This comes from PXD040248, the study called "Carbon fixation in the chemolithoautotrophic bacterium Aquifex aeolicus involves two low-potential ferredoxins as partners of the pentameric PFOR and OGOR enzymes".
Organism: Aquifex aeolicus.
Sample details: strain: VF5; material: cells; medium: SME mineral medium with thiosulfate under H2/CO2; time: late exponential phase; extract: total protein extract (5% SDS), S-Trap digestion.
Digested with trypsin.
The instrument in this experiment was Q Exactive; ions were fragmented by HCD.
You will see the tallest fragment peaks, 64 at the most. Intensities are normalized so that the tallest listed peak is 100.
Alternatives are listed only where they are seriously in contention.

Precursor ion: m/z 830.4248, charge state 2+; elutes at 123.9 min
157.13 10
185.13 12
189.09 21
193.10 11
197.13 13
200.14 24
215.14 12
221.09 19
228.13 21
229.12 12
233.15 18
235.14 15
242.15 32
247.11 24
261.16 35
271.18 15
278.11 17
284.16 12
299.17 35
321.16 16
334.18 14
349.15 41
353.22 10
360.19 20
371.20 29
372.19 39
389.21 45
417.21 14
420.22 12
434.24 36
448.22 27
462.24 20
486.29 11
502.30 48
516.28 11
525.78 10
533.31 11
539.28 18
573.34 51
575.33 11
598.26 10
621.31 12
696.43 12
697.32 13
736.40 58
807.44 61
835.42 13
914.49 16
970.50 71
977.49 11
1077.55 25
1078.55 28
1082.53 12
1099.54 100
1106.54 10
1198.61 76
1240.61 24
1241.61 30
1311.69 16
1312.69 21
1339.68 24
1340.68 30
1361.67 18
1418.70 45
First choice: GAIGYVEYAYAIQNK [0.99]
Mods: none | Formula: C77H114N18O23 | Calculated mass: 1658.8304 Da | Precursor mass error: +2.8 ppm | Intensity explained: 56% | Cleavages seen: 11 of 14 | Protein: Phosphate-binding protein (pstS, O67815) | Position in protein: 210-224 | Species: Aquifex aeolicus | Observed mass: 1658.835 Da | Order not shown by the fragments: G1-I3, N14-K15
Ion assignments: 157.13 (internal AI-CO); 185.13 (internal AI); 193.10 (internal GY-CO); 221.09 (internal GY); 229.12 (internal VE); 242.15 (b3); 261.16 (y2); 271.18 (a4); 299.17 (b4); 334.18 (internal IGY); 371.20 (y3-H2O); 372.19 (y3-NH3); 389.21 (y3); 434.24 (a5); 462.24 (b5); 502.30 (y4); 573.34 (y5); 736.40 (y6); 807.44 (y7); 970.50 (y8); 1099.54 (y9); 1198.61 (y10); 1361.67 (y11); 1418.70 (y12)